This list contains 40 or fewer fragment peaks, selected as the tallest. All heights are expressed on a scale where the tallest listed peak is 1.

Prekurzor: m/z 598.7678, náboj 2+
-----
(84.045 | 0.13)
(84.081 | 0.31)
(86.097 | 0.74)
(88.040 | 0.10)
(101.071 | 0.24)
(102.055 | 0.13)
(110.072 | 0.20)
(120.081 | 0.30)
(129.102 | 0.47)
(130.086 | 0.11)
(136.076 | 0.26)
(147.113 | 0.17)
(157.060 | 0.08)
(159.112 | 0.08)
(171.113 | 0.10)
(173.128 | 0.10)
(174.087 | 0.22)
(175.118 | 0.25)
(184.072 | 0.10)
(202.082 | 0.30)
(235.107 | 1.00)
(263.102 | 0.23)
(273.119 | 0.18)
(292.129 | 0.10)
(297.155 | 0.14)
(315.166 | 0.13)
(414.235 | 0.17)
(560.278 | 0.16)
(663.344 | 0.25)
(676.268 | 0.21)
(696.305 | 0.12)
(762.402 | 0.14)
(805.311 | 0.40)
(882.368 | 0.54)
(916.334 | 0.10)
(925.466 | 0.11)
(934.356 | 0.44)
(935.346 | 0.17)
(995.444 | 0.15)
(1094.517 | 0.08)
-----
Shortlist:
1. NSIGETDAMMK [90%]
Modified residues: none | Elemental formula: C47H81N13O19S2 | Monoisotopic mass: 1195.5213 Da | Backbone bonds with an ion: 4 of 10 | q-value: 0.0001 | Observed mass: 1195.521 Da | Order not shown by the fragments: N1-S2, G4-E5, T6-M10
Fragment ions: E-H2O immonium = 84.045; K-NH3 immonium = 84.081; L/I immonium = 86.097; D immonium = 88.040; E immonium = 102.055; y1-H2O = 129.102; y1-NH3 = 130.086; y1 = 147.113; a2 = 174.087; b2-H2O = 184.072; b2 = 202.082; b3-H2O = 297.155; b3 = 315.166; y6 = 696.305; y8 = 882.368; y9 = 995.444

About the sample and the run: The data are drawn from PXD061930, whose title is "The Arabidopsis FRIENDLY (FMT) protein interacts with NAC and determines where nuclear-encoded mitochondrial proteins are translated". The sample is from Arabidopsis thaliana. The study asks which proteins are near the Arabidopsis FRIENDLY (FMT) protein during translation, using TurboID proximity labelling. Seedlings expressing Turbo-FMT or the Turbo-YFP control were labelled with biotin, with or without prior cycloheximide to block translation. Biotinylated proteins were purified and identified by LC-MS/MS. Sample conditions: material: seedlings; time: 8 days growth, 6 h biotin labelling; medium: liquid medium; extract: streptavidin-purified biotinylated proteins, on-bead trypsin digest. Enzyme used for proteolysis: trypsin. Analysis was carried out on Q Exactive Plus.